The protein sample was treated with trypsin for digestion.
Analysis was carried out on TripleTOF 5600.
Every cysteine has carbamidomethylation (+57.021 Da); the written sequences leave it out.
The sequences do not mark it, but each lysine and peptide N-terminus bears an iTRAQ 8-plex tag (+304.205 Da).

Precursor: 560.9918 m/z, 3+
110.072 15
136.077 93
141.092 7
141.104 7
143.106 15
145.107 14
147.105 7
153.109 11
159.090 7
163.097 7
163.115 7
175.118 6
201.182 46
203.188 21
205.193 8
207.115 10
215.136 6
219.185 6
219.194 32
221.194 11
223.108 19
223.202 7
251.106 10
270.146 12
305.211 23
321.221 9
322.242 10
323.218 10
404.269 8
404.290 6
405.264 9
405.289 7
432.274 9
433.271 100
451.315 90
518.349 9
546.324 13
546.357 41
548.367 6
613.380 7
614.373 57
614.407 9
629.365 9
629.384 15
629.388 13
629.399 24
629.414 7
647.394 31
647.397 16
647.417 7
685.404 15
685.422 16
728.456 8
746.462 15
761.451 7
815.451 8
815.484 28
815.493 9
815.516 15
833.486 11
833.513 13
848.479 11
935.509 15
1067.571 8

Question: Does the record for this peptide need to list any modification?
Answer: The answer is no.

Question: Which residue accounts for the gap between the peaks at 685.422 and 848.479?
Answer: The two peaks differ by 163.057; this matches tyrosine (Y), residue mass 163.063.

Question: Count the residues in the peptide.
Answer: It has 9 residues.

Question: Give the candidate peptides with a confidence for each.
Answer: QITVSYAYK (prob. 99%)

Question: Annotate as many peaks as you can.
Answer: b1 = 433.271; Y immonium = 136.077; y1 = 451.315; y2 = 614.373; b2 = 546.357; tag ion = 305.211; y3 = 685.422; b3 = 647.397; b4 = 746.462; y5 = 935.509; b3-H2O = 629.388; b5 = 833.513; y4 = 848.479; b5-H2O = 815.493; b4-H2O = 728.456; internal IT = 215.136

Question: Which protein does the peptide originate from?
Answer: RRM domain-containing protein (Ahy_A09g045031, A0A445BLD0), residues 243 to 251; the same sequence is also encoded elsewhere (other genes: 3).

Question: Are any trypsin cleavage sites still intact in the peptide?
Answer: Zero.

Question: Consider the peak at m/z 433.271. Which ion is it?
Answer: What appears at m/z 433.271 is b1, namely the first residue (Q), charge 1+.

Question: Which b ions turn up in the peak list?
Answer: b1, b2, b3, b4 and b5.